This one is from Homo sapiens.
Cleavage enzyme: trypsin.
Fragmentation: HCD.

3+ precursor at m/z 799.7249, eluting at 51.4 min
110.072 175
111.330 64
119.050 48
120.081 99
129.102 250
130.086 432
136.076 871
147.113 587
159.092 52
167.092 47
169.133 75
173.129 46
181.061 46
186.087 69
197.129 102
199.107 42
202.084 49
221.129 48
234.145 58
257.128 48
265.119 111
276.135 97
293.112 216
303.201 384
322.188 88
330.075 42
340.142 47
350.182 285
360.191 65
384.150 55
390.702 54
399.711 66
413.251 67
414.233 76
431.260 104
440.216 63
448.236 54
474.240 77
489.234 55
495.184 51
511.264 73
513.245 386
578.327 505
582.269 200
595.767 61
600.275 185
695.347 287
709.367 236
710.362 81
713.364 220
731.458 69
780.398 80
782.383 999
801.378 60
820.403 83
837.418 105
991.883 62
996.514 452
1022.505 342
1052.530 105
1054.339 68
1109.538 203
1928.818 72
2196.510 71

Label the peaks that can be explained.
- y1 +K, 147.11
- y3 +GV, 303.20
- y4 +Q, 431.26
- y5 +F, 578.33
- y6 +M, 709.37
- y9 +GQQ, 1022.51
- y10 +S, 1109.54
- b3 +(+42.01)-LGH, 350.18
- b4 +Y, 513.25
- b4^2+, 257.13
- b5 +S, 600.28
- b6 +L, 713.36
- b9 +SPV, 996.51
- y1-18, 129.10
- y1-17, 130.09
- y4-18, 413.25
- y4-17, 414.23
- y7-17, 820.40
- b5-18, 582.27
- b6-18, 695.35
- b7-18, 782.38
- b8-18^2+, 440.22
- a3, 322.19
- internal PV-28, 169.13
- internal GQ, 186.09
- internal PV, 197.13
- internal YE-28, 265.12
- internal FQ, 276.14
- internal YE, 293.11
- internal PVY, 360.19
- internal PVYE, 489.23
- immonium H, 110.07
- immonium F, 120.08
- immonium Y, 136.08

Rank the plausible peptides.
(+42.01)-LGHYSLSPVYESGQQMFQGVK (prob. 0.99)